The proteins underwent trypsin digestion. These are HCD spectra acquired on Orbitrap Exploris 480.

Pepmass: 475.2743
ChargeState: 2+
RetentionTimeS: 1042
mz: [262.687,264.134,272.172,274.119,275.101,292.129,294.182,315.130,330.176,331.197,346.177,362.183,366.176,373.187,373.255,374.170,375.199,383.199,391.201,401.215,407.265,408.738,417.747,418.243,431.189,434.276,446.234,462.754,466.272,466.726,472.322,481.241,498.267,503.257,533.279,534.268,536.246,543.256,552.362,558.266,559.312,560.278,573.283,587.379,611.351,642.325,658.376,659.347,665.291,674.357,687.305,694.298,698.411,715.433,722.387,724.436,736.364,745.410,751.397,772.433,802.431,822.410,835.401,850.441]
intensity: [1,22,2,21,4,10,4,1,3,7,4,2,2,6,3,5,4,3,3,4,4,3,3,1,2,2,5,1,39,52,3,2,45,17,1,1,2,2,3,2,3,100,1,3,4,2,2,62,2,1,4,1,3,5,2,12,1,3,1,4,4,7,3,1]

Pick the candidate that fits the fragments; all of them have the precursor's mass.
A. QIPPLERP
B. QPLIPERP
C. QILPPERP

It is B, QPLIPERP.

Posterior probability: 0.99
Interpreted peaks:
ion	m/z
y2	272.17
y3	401.22
b7-H2O 2+	408.74
b7 2+	417.75
b4-H2O	434.28
prec-H2O 2+	466.27
y4-NH3	481.24
y4	498.27
y5	611.35
y6	724.44